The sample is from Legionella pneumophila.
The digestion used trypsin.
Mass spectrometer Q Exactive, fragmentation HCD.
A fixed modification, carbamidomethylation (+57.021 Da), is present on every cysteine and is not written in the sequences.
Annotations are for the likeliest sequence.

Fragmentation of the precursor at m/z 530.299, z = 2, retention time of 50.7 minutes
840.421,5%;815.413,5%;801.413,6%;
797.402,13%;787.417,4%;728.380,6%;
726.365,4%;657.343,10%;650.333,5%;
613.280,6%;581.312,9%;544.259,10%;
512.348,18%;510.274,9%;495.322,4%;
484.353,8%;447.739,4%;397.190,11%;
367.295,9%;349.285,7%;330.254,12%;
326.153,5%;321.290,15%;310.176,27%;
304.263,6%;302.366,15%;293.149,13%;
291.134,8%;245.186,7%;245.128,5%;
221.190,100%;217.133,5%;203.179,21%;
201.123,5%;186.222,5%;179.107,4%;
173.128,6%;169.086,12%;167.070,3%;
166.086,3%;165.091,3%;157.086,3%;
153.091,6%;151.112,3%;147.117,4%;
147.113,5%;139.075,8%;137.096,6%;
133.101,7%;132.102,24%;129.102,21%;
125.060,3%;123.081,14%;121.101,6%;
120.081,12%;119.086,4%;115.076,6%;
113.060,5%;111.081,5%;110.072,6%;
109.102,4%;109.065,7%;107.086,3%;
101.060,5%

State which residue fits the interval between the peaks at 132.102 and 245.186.
Spacing 113.084 -> leucine or isoleucine (L/I), residue mass 113.084.

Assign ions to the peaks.
132.102 y1; 245.186 y2; 245.128 b2; 544.259 b5; 657.343 b6; 728.380 b7; 815.413 b8; 797.402 b8-H2O; 217.133 a2; 787.417 a8; 120.081 F immonium

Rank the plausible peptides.
1. FPPMAIASIL - very high, 99%

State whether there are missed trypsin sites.
Missed cleavages: none.

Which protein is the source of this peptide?
Succinate dehydrogenase cytochrome b556 subunit (sdhC, A0A129ATT2), residues 22 to 31.

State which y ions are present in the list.
y1 and y2.